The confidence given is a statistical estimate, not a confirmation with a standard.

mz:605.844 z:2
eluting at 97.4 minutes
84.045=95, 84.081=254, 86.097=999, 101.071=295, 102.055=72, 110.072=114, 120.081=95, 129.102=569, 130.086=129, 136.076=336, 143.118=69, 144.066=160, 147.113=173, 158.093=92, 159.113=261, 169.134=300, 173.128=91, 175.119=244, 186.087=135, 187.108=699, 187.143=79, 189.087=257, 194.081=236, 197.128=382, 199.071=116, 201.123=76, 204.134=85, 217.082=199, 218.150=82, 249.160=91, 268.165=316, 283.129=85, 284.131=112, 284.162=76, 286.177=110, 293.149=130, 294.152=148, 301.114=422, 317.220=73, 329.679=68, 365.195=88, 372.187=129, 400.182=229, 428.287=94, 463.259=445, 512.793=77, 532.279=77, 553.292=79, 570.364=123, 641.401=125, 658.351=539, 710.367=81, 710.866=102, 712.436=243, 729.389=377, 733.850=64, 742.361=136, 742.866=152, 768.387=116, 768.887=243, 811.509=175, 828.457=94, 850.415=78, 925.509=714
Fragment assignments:
147.113: y1+
204.134: y2+
317.220: y3+
570.364: y6+
641.401: y7+
712.436: y8+
811.509: y9+
186.087: b2+
301.114: b3+
400.182: b4+
129.102: y1-H2O+
130.086: y1-NH3+
187.108: y2-NH3+
101.071: a1+
158.093: a2+
372.187: a4+
84.081: Imm-K-NH3
86.097: Imm-L/I
Leading candidate: (+57.02)-AGDVVAAGPVLGK
Match confidence: 70%

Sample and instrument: The sample: organism: Synechococcus; treatment: cyanophage infection. Digestion of the proteins employed trypsin. Spectra were recorded on Q Exactive using HCD fragmentation.